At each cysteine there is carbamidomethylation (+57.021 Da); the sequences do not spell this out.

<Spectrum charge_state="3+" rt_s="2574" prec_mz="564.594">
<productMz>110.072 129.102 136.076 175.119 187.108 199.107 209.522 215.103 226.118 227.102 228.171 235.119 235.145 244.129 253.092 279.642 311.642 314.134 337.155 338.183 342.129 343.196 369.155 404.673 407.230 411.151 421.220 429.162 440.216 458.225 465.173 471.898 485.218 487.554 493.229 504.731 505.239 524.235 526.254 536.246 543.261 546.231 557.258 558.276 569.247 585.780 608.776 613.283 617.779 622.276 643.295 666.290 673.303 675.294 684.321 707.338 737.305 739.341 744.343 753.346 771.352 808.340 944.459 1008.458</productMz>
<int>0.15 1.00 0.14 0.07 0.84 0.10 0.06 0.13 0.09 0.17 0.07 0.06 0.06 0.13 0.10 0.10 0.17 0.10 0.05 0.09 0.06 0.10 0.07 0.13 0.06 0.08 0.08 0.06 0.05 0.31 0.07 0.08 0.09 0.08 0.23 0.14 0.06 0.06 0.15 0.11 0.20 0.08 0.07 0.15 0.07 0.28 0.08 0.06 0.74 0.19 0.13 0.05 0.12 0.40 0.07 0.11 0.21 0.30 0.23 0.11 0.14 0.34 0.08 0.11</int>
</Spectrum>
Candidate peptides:
- DVKDPESIADHM(+15.99)YR (99%)
PTMs: oxidation on M12; Formula: C71H110N20O26S; Calculated mass: 1690.7621 Da; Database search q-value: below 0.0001; Order not shown by the fragments: P5-E6
Identified fragments: 110.072: Imm-H, 136.076: Imm-Y, 175.119: y1, 187.108: a2, 199.107: int(PE-CO), 215.103: b2, 227.102: int(PE), 228.171: int(VK), 244.129: int(KD), 253.092: int(DH), 279.642: y4-CH4SO^2, 311.642: y4^2, 314.134: int(PES), 337.155: y5-CH4SO^2, 338.183: y2, 342.129: int(DPE), 343.196: b3, 369.155: y5^2, 404.673: y6^2, 421.220: y3-CH4SO, 429.162: int(DPES), 440.216: b4-H2O, 458.225: b4, 485.218: y3, 493.229: y12^3, 504.731: y8^2, 526.254: y13^3, 543.261: prec-CH4SO^3, 558.276: y4-CH4SO, 585.780: y10-CH4SO^2, 608.776: y10-H2O^2, 613.283: int(PESIAD), 617.779: y10^2, 622.276: y4, 643.295: y11-CH4SO^2, 666.290: y11-H2O^2, 673.303: y5-CH4SO, 675.294: y11^2, 684.321: b6, 707.338: y12-CH4SO^2, 737.305: y5, 739.341: y12^2, 744.343: y6-CH4SO, 753.346: b7-H2O, 771.352: b7, 808.340: y6, 944.459: y8-CH4SO, 1008.458: y8

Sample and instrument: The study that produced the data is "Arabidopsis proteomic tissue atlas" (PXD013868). Sample origin: Arabidopsis thaliana. Experimental condition: strain: Columbia-0; genotype: wild type. The proteins were cleaved with trypsin. Instrument: Q Exactive HF; fragmentation: HCD.